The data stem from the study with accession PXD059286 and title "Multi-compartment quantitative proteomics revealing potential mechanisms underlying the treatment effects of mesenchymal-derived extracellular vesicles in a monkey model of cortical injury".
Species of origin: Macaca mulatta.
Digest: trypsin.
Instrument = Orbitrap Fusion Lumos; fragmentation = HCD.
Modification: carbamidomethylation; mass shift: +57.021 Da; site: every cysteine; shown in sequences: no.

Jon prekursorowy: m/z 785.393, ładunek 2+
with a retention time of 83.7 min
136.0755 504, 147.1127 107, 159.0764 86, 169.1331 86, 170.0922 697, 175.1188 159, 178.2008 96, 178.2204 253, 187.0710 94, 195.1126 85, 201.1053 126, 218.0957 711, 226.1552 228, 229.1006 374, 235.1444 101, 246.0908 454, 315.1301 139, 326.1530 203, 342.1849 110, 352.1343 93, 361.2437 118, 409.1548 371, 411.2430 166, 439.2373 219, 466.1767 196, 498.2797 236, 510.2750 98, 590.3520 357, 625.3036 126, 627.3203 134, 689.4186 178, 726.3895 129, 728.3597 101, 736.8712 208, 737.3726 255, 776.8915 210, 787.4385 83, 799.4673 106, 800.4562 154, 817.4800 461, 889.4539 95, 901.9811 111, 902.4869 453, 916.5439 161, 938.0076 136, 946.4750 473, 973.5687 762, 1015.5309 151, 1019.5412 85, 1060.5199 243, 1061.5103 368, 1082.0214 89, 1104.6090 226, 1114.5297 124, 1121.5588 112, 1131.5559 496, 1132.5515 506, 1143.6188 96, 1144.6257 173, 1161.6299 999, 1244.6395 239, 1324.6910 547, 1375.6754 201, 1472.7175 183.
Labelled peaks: y1 = 147.1127, y3 = 361.2437, y5 = 590.3520, y6 = 689.4186, y7 = 817.4800, y8 = 916.5439, y9 = 973.5687, y10 = 1104.6090, y11 = 1161.6299, y12 = 1324.6910, b2 = 246.0908, b3 = 409.1548, b4 = 466.1767, y7-H2O = 799.4673, y7-NH3 = 800.4562, y11-H2O = 1143.6188, a2 = 218.0957, int MYG = 352.1343, imm. Y = 136.0755
Proposed peptide: NMYGMGVQVTQTLK [0.99]
Chemical formula: C67H112N18O21S2
Backbone bonds with an ion: 10 of 13
Residues the ladder does not order: N1-M2, T10-Q11, T12-L13